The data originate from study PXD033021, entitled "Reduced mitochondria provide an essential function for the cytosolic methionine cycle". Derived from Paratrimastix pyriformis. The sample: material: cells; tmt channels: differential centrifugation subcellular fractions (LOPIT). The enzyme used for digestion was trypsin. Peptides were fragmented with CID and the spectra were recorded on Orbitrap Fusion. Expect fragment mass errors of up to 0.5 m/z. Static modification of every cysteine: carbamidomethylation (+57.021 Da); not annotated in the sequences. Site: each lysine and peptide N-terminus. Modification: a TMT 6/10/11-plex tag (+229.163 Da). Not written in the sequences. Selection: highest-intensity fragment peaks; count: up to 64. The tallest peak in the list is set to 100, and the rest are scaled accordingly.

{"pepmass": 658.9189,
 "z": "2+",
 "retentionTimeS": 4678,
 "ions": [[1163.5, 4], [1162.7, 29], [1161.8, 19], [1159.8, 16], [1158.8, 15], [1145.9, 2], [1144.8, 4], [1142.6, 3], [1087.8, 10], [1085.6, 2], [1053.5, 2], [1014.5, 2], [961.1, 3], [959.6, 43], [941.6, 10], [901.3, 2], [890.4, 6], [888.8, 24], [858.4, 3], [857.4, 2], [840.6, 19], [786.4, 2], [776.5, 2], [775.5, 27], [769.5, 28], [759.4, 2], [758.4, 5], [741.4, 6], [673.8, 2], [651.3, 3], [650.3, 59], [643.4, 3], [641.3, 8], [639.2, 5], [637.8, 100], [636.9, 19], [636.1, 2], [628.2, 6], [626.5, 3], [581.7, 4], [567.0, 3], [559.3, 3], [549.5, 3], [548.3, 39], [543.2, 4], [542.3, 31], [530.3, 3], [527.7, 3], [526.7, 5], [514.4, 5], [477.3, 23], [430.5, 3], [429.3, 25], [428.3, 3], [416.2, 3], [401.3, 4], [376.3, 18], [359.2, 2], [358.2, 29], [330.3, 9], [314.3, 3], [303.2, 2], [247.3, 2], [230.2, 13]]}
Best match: QALNIATK [high, 99%]
Mods: only the fixed ones; Elemental formula: C53[13C]8H107N13[15N]2O16; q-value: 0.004; Protein's organism: Paratrimastix pyriformis; Precursor neutral mass: 1315.823 Da; Peptide ends: one end was not made by the enzyme
Fragment matches: y1 376.3; y2 477.3; y3 548.3; y5 775.5; y7 959.6; b1 358.2; b2 429.3; b3 542.3; b5 769.5; b6 840.6; b7 941.6; y3-H2O 530.3; y4-H2O 643.4; y5-NH3 758.4; a1 330.3; a2 401.3; a3 514.4; precursor-H2O++ 650.3; b2 isotope 430.5; b3 isotope 543.2; y3 isotope 549.5; y5-NH3 isotope 759.4; y5 isotope 776.5